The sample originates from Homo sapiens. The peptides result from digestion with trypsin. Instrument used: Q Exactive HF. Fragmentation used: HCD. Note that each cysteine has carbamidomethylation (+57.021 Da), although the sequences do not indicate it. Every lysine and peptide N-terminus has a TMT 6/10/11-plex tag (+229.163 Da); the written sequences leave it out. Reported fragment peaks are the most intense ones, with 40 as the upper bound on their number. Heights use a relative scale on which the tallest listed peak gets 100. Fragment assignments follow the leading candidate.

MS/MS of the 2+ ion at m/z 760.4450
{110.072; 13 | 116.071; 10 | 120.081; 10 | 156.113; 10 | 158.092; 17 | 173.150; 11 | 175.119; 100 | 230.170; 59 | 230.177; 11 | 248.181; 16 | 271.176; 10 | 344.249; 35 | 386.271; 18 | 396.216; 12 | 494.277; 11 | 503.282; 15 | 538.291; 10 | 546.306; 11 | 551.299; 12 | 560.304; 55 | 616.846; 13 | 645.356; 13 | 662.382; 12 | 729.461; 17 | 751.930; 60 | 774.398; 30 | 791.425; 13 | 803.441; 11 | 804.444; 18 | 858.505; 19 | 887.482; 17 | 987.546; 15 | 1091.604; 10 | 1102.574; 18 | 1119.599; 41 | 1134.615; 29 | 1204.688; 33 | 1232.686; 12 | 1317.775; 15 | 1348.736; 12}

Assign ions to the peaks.
* 175.119 = y1
* 751.930 = precursor-NH3^2
* 230.170 = cleaved tag
* 560.304 = b7^2
* 1119.599 = b7
* 1204.688 = a8
* 774.398 = b4-NH3
* 1134.615 = y9
* 858.505 = y7
* 386.271 = b1
* 1102.574 = b7-NH3
* 729.461 = y6
* 158.092 = y1-NH3
* 887.482 = b5-NH3
* 503.282 = b6^2
* 987.546 = y8
* 791.425 = b4
* 645.356 = b3-NH3
* 616.846 = b8^2
* 662.382 = b3
* 551.299 = b7-H2O^2
* 1232.686 = b8
* 494.277 = y8^2
* 271.176 = y2-NH3
* 120.081 = F immonium
* 1091.604 = a7

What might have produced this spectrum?
RFEELTNLIR
Reliability: 99%

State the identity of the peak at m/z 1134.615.
At m/z 1134.615 the ion is y9, which denotes the last 9 residues (FEELTNLIR), charge 1+.

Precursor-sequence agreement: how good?
Against the calculated m/z of 760.4433, the error is +2.2 ppm.